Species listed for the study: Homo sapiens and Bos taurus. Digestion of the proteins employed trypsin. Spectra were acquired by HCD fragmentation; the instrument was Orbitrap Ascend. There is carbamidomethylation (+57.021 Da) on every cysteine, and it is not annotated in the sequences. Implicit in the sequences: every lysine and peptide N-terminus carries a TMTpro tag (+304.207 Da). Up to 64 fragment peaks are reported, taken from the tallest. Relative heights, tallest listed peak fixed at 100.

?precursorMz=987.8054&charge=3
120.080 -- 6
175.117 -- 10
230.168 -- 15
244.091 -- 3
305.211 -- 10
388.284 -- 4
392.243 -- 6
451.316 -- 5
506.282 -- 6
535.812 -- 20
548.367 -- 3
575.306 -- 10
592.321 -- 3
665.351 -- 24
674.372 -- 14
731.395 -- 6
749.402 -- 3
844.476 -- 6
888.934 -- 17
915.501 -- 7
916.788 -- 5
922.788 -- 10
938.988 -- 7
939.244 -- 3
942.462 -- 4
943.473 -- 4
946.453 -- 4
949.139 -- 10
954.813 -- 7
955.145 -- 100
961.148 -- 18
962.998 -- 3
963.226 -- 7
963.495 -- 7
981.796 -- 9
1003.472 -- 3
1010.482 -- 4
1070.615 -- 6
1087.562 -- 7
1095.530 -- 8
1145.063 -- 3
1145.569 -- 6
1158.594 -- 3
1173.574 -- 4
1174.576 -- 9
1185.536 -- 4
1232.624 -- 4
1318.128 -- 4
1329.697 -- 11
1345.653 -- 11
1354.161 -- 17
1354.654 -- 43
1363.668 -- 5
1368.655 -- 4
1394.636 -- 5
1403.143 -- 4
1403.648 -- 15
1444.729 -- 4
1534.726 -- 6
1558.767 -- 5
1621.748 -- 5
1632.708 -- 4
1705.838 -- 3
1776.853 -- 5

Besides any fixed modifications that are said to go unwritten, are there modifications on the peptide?
Yes, namely phosphorylation on S3.

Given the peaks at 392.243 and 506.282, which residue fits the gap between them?
The gap is 114.039, which matches asparagine (N), residue mass 114.043.

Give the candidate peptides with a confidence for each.
SNS[Phospho]VGIQDAFNDGSDSTFQKR (prob. 99%)

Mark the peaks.
  120.080 imm F
  175.117 y1
  244.091 internal-QD
  305.211 tag ion
  392.243 b1
  506.282 b2
  535.812 y6^2+
  575.306 b3-H3PO4
  665.351 y9^2+
  674.372 b4-H3PO4
  731.395 b5-H3PO4
  844.476 b6-H3PO4
  888.934 y13^2+
  942.462 b6
  943.473 b6 iso1
  946.453 y14^2+
  955.145 parent-H3PO4^3+
  981.796 parent-H2O^3+
  1010.482 y15^2+
  1070.615 y6
  1087.562 b8-H3PO4
  1095.530 y17^2+
  1145.063 y18^2+
  1145.569 y18^2+ iso1
  1158.594 b9-H3PO4
  1185.536 b8
  1329.697 y9
  1403.648 b10
  1444.729 y10
  1534.726 b12-H3PO4
  1558.767 y11
  1632.708 b12
  1705.838 y12
  1776.853 y13

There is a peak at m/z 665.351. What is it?
m/z 665.351, ion y9^2+, the last 9 residues (GSDSTFQKR), charge 2+.

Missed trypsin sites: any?
Yes, 1: after K20.

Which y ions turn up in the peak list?
y1, y6, y9, y10, y11, y12, y13, y14, y15, y17 and y18.